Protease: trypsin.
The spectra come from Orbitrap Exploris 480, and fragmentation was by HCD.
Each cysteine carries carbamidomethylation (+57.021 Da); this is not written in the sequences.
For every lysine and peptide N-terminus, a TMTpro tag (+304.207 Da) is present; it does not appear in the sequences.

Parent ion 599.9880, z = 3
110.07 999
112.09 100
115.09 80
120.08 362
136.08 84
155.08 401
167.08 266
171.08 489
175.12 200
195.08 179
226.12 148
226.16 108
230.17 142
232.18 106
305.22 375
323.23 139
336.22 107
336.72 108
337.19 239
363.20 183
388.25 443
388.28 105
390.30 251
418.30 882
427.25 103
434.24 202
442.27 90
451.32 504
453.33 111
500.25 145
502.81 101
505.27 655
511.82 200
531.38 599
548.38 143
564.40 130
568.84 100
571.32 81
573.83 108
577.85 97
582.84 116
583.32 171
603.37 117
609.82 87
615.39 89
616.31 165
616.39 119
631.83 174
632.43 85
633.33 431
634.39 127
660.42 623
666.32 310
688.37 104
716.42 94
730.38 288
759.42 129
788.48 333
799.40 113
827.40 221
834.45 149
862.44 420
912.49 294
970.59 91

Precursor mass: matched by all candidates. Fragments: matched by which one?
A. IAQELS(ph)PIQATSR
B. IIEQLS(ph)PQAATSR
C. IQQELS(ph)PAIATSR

B (IIEQLS(ph)PQAATSR).

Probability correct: 99%
Fragment ions: imm R-NH3 at 112.09 | y1 at 175.12 | tag ion at 305.22 | y3 at 363.20 | a1 at 390.30 | b1 at 418.30 | y4 at 434.24 | y5 at 505.27 | b2 at 531.38 | y6-NH3 at 616.31 | a3 at 632.43 | y6 at 633.33 | b3 at 660.42 | y7 at 730.38 | b4 at 788.48 | y8-H3PO4 at 799.40 | y9-H3PO4 at 912.49 | b6-H3PO4 at 970.59